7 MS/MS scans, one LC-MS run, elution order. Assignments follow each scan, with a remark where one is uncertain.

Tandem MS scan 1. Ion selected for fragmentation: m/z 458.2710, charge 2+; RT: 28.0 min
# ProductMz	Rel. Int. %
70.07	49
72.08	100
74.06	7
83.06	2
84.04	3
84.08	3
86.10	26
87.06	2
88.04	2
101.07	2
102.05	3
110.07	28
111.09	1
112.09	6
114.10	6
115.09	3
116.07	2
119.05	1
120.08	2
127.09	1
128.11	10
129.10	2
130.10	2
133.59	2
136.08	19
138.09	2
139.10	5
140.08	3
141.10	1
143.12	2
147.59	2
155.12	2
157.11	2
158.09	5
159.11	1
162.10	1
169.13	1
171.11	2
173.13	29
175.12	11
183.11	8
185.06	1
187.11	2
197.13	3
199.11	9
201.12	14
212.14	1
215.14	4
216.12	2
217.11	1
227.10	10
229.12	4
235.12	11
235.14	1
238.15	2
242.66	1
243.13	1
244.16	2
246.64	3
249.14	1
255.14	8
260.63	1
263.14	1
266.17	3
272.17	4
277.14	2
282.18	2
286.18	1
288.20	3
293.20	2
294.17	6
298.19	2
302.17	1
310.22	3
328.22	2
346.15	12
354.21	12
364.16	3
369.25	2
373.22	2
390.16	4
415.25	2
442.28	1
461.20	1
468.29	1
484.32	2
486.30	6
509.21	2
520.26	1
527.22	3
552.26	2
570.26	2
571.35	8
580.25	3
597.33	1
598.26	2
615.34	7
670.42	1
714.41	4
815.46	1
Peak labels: 72.08 V immonium | 70.07 P immonium | 173.13 a2 | 86.10 L/I immonium | 201.12 b2 | 175.12 y1 | 199.11 internal-TP | 255.14 y2-NH3 | 183.11 b2-H2O | 615.34 y5 | 74.06 T immonium | 112.09 R-NH3 immonium | 486.30 y4 | 158.09 y1-NH3 | 272.17 y2 | 215.14 internal-LT | 229.12 internal-VE | 714.41 y6 | 102.05 E immonium | 197.13 internal-LT-H2O | 84.04 E-H2O immonium | 373.22 y3 | 157.11 y1-H2O | 282.18 b3-H2O | 171.11 internal-TP-CO | 235.14 y4-NH3(2+) | 468.29 y4-H2O | 243.13 internal-EL | 597.33 y5-H2O | 815.46 y7
Best hit: VTVELTPR selected as M+1
Estimated confidence: firm
Calculated monoisotopic mass: 913.5233 Da
Protein match: Prothrombin (F2, A0A6I9IHW6)
Order taken from the database: none

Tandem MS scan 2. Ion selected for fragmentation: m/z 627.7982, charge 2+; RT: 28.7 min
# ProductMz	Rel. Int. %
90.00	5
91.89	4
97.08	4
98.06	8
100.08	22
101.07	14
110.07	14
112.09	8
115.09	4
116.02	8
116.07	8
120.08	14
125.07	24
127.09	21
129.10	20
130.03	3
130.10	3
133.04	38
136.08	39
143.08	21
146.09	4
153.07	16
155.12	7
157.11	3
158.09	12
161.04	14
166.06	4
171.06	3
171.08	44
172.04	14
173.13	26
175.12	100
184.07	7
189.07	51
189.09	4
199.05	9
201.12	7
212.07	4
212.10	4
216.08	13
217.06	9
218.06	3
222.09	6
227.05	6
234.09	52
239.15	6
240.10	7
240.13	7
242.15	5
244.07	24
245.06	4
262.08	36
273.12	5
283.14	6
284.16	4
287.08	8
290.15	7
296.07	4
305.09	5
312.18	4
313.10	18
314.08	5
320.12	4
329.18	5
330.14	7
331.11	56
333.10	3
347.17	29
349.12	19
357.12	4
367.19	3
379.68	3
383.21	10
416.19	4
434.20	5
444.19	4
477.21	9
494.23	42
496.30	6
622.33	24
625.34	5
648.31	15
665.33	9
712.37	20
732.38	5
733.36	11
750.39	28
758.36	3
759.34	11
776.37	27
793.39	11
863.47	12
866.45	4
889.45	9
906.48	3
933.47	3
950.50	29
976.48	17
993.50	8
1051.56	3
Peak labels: 175.12 y1 | 331.11 b3-H2O | 234.09 a2 | 171.08 internal-TS-H2O | 494.23 y4 | 133.04 a1 | 262.08 b2 | 347.17 y3 | 776.37 y6-NH3 | 173.13 internal-SI-CO | 244.07 b2-H2O | 349.12 b3 | 976.48 y8-NH3 | 648.31 y5-NH3 | 120.08 F immonium | 101.07 Q immonium | 158.09 y1-NH3 | 793.39 y6 | 477.21 y4-NH3 | 665.33 y5 | 889.45 y7-NH3 | 993.50 y8 | 112.09 R-NH3 immonium | 201.12 internal-SI | 330.14 y3-NH3 | 290.15 y2 | 242.15 internal-IQ | 273.12 y2-NH3 | 329.18 internal-SIQ | 444.19 b4-H2O | 320.12 internal-FGD | 189.09 internal-TS | 906.48 y7 | 157.11 y1-H2O
Best hit: C(+57.02)TSIQK(+43.01)FGDR
Estimated confidence: fair

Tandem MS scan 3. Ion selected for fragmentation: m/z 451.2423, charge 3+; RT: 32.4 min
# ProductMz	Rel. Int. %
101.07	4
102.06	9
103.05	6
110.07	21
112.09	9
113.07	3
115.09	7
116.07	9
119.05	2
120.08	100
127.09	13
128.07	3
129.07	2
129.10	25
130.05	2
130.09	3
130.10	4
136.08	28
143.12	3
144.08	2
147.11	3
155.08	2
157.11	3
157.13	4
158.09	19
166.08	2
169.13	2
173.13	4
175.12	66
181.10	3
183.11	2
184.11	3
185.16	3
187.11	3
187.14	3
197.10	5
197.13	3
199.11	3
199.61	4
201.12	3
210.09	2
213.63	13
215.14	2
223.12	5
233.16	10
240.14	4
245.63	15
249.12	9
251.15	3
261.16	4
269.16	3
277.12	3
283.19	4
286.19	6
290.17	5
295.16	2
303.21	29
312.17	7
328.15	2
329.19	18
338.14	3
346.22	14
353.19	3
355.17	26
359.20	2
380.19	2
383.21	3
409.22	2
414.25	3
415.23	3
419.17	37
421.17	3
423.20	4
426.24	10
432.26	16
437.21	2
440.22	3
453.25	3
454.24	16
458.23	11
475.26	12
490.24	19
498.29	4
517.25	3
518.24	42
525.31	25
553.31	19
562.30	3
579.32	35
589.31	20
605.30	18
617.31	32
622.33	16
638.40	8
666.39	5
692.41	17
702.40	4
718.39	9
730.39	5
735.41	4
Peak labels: 120.08 F immonium | 175.12 y1 | 518.24 b4 | 419.17 b3 | 617.31 b5 | 355.17 b3-CH4SO | 589.31 a5 | 490.24 a4 | 553.31 b5-CH4SO | 158.09 y1-NH3 | 605.30 y4-NH3 | 329.19 y2-NH3 | 622.33 y4 | 454.24 b4-CH4SO | 346.22 y2 | 475.26 y3 | 458.23 y3-NH3 | 233.16 internal-LF-CO | 112.09 R-NH3 immonium | 718.39 y5-NH3 | 102.06 E immonium | 249.12 internal-FE-CO | 666.39 b6-CH4SO | 730.39 b6 | 735.41 y5 | 702.40 a6 | 261.16 internal-LF | 277.12 internal-FE | 157.11 y1-H2O | 210.09 b3(2+) | 359.20 y5-H2O(2+)
Best hit: M(+15.99)RDVVLFEK(+43.01)R
Estimated confidence: good
Calculated monoisotopic mass: 1350.7078 Da
Protein match: Plasminogen (PLG, A0ABM5DNG9)
Order taken from the database: M1-D3

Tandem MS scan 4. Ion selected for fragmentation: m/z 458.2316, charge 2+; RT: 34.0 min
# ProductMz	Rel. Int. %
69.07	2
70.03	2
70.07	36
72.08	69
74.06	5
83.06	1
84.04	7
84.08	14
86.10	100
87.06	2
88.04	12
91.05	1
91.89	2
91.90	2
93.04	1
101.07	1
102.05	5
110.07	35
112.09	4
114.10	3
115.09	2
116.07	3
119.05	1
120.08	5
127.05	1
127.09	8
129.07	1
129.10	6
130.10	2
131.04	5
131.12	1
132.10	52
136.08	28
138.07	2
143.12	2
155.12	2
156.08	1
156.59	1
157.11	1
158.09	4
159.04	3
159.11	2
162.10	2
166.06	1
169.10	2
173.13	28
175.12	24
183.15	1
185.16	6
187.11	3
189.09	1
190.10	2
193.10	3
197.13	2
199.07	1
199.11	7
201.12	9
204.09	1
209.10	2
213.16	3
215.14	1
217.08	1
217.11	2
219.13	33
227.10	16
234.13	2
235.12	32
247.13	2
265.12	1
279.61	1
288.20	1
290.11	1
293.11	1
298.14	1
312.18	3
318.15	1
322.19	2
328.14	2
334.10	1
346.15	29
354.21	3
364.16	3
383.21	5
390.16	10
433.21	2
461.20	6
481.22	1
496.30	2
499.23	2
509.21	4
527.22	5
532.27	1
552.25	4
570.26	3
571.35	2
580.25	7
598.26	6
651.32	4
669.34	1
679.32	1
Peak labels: 86.10 L/I immonium | 72.08 V immonium | 132.10 y1 | 70.07 P immonium | 110.07 H immonium | 219.13 y2 | 235.12 b2 | 346.15 b3-H2O | 136.08 Y immonium | 227.10 internal-PE | 390.16 internal-PEY | 201.12 y2-H2O | 84.04 E-H2O immonium | 580.25 b5-H2O | 199.11 internal-PE-CO | 598.26 b5 | 461.20 internal-PEYA | 527.22 b4 | 102.05 E immonium | 509.21 b4-H2O | 570.26 a5 | 364.16 b3 | 187.11 internal-VS | 217.11 b2-H2O | 159.11 internal-VS-CO | 169.10 internal-VS-H2O | 499.23 a4 | 293.11 internal-EY | 679.32 b6-H2O | 265.12 internal-EY-CO
Best hit: HPEYAVSL
Estimated confidence: firm
Calculated monoisotopic mass: 914.4498 Da
Protein match: Albumin (ALB, A0A6I9IHM8)
Order taken from the database: H1-P2

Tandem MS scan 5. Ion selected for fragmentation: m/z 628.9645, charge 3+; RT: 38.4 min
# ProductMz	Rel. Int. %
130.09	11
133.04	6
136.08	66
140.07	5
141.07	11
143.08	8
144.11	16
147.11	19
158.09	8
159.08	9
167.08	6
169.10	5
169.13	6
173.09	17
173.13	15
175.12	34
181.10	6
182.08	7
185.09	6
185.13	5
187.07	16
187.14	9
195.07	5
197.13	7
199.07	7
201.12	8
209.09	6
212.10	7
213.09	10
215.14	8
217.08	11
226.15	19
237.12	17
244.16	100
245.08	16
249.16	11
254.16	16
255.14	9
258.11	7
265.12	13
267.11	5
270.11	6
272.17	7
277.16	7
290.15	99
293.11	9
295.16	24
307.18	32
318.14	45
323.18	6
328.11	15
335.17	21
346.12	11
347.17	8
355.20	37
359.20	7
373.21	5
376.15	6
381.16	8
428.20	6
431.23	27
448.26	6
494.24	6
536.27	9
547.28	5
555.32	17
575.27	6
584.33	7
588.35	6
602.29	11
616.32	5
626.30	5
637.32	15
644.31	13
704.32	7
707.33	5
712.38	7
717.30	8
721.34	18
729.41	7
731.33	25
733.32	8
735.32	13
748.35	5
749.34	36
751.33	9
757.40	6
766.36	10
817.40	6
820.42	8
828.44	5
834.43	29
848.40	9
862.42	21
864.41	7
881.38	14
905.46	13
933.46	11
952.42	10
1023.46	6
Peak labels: 244.16 y2 | 136.08 Y immonium | 355.20 y3-H2O | 749.34 b6 | 834.43 a7 | 731.33 b6-H2O | 862.42 b7 | 226.15 y2-H2O | 147.11 y1 | 721.34 a6 | 254.16 b2 | 637.32 y5 | 328.11 internal-DET-H2O | 881.38 y7 | 905.46 a8 | 130.09 y1-NH3 | 346.12 internal-DET | 933.46 b8 | 952.42 y8 | 766.36 y6 | 536.27 y4 | 575.27 b4 | 494.24 b9-NH3(2+) | 1023.46 y9 | 428.20 b3 | 547.28 a4 | 373.21 y3 | 748.35 y6-H2O
Best hit: RPC(+71.04)FSSLAADETYEPK
Estimated confidence: good
Calculated monoisotopic mass: 1883.8724 Da
Protein match: Albumin (ALB, A0A6I9IHM8)
Order taken from the database: R1-P2

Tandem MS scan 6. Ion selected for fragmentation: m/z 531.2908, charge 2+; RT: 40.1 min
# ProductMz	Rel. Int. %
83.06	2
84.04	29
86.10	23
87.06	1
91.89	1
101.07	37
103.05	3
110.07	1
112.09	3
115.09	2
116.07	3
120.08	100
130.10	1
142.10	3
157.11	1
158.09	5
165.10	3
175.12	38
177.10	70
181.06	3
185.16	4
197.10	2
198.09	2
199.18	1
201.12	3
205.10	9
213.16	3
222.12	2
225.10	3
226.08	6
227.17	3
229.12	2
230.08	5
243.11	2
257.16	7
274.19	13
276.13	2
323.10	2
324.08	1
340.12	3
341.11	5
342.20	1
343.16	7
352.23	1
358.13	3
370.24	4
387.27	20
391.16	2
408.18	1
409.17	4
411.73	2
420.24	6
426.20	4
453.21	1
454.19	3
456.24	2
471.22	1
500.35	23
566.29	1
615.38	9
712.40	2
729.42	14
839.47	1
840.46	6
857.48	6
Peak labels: 120.08 F immonium | 177.10 a2 | 175.12 y1 | 101.07 Q immonium | 84.04 Q-NH3 immonium | 500.35 y4 | 86.10 L/I immonium | 387.27 y3 | 729.42 y6 | 274.19 y2 | 205.10 b2 | 615.38 y5 | 343.16 internal-NDI | 257.16 y2-NH3 | 857.48 y7 | 420.24 y7-H2O(2+) | 840.46 y7-NH3 | 158.09 y1-NH3 | 230.08 internal-ND | 370.24 y3-NH3 | 185.16 internal-LV-CO | 213.16 internal-LV | 358.13 internal-QND | 201.12 internal-DI-CO | 112.09 R-NH3 immonium | 227.17 internal-IL | 229.12 internal-DI | 712.40 y6-NH3 | 276.13 internal-FQ | 243.11 internal-QN | 456.24 internal-NDIL | 199.18 internal-IL-CO | 157.11 y1-H2O | 839.47 y7-H2O | 87.06 N immonium | 342.20 internal-DIL | 471.22 internal-QNDI
Best hit: GFQNDILVR
Estimated confidence: firm
Calculated monoisotopic mass: 1060.5665 Da
Protein match: Albumin (ALB, A0A6I9IHM8)
Order taken from the database: G1-F2

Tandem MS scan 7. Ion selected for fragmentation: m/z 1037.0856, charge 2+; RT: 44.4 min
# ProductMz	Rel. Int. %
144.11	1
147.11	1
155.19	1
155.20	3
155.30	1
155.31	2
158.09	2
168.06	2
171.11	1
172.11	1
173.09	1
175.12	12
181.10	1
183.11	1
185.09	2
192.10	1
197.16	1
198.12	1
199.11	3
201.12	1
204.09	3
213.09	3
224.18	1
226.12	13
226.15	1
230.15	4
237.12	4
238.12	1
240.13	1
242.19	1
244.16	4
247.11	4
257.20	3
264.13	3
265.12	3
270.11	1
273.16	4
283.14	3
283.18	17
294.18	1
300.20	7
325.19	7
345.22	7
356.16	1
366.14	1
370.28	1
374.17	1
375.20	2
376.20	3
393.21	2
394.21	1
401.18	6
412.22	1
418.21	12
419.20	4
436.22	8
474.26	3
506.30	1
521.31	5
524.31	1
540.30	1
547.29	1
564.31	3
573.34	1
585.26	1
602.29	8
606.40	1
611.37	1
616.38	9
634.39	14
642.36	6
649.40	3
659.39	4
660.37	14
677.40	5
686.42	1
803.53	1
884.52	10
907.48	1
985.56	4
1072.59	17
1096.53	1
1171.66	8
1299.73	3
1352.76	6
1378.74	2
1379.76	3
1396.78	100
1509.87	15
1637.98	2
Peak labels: 1396.78 y13 | 1072.59 y10 | 1509.87 y14 | 660.37 b5-NH3 | 226.12 internal-PQ | 418.21 b3-H2O | 175.12 y1 | 884.52 y8 | 436.22 b3 | 1171.66 y11 | 345.22 y3 | 325.19 internal-PQV | 300.20 internal-K(+43.01)K | 677.40 b5 | 659.39 b5-H2O | 237.12 a2 | 419.20 b3-NH3 | 985.56 y9 | 247.11 b2-H2O | 273.16 internal-TK(+43.01) | 649.40 a5 | 1379.76 y13-NH3 | 474.26 y4 | 1299.73 y12 | 265.12 b2 | 564.31 b4 | 199.11 internal-TP | 1378.74 y13-H2O | 158.09 y1-NH3 | 1637.98 y15 | 573.34 y5 | 242.19 internal-KL | 686.42 y6 | 198.12 internal-PQ-CO | 540.30 internal-PTLVE | 547.29 b4-NH3 | 181.10 internal-TP-H2O | 171.11 internal-VA | 412.22 internal-PQVS
Best hit: YTK(+43.01)KLPQVSTPTLVEVAR
Estimated confidence: good
Calculated monoisotopic mass: 2072.1630 Da
Protein match: Albumin (ALB, A0A6I9IHM8)
Order taken from the database: Y1-T2, P11-T12, V16-A17

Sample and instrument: The sample was taken from Vicugna pacos. Experimental condition: material: follicular fluid; time: preovulatory (7-9 mm follicles). Enzyme used for proteolysis: trypsin. The measurements used Q Exactive as the mass spectrometer and HCD for fragmentation.